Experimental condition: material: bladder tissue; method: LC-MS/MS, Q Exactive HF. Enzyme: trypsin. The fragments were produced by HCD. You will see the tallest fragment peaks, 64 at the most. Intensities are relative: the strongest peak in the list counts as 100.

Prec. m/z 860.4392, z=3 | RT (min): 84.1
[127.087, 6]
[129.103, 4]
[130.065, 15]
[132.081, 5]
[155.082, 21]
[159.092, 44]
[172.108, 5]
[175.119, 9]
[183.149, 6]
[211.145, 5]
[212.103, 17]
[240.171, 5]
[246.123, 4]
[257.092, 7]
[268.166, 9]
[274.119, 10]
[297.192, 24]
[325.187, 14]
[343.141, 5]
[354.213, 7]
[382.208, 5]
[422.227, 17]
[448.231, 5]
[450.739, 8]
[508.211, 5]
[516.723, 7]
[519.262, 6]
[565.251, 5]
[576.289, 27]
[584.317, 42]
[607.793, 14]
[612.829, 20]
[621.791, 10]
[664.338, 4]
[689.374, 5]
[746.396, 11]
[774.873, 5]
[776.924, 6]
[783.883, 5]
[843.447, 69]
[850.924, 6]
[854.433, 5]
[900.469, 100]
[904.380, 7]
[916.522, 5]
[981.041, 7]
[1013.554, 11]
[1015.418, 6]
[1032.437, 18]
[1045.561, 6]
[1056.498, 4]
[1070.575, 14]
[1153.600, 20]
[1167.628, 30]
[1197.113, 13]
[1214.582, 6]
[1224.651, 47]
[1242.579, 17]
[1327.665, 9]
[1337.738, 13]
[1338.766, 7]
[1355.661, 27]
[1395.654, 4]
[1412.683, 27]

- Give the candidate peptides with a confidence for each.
  1. WSSEEERQPLLGPGLGPGLGASWR, almost certain

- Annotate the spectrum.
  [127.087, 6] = GP-CO internal
[129.103, 4] = none
[130.065, 15] = none
[132.081, 5] = none
[155.082, 21] = GP internal
[159.092, 44] = Imm-W
[172.108, 5] = none
[175.119, 9] = y1
[183.149, 6] = PL-CO internal
[211.145, 5] = PL internal
[212.103, 17] = GPG internal
[240.171, 5] = none
[246.123, 4] = a2
[257.092, 7] = none
[268.166, 9] = LGP internal
[274.119, 10] = b2
[297.192, 24] = none
[325.187, 14] = LGPG internal
[343.141, 5] = b3-H2O
[354.213, 7] = none
[382.208, 5] = none
[422.227, 17] = y8++
[448.231, 5] = y3
[450.739, 8] = y9++
[508.211, 5] = b8-NH3++
[516.723, 7] = b8++
[519.262, 6] = none
[565.251, 5] = b9++
[576.289, 27] = y5
[584.317, 42] = y12++
[607.793, 14] = none
[612.829, 20] = y13++
[621.791, 10] = b10++
[664.338, 4] = none
[689.374, 5] = y6
[746.396, 11] = y7
[774.873, 5] = b14-H2O++
[776.924, 6] = none
[783.883, 5] = b14++
[843.447, 69] = y8
[850.924, 6] = none
[854.433, 5] = parent-H2O+++
[900.469, 100] = y9
[904.380, 7] = b7
[916.522, 5] = y18++
[981.041, 7] = y19++
[1013.554, 11] = y10
[1015.418, 6] = b8-NH3
[1032.437, 18] = b8
[1045.561, 6] = y20++
[1056.498, 4] = none
[1070.575, 14] = y11
[1153.600, 20] = y22++
[1167.628, 30] = y12
[1197.113, 13] = y23++
[1214.582, 6] = a10
[1224.651, 47] = y13
[1242.579, 17] = b10
[1327.665, 9] = a11
[1337.738, 13] = y14
[1338.766, 7] = none
[1355.661, 27] = b11
[1395.654, 4] = b12-NH3
[1412.683, 27] = b12

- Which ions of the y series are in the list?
  y1, y3, y5, y6, y7, y8, y9, y10, y11, y12, y13, y14, y18, y19, y20, y22 and y23.

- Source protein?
  Solute carrier family 49 member 4 (SLC49A4, Q96SL1), residues 5 to 28.

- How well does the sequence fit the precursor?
  The deviation from the calculated m/z of 860.4382 is +1.1 ppm.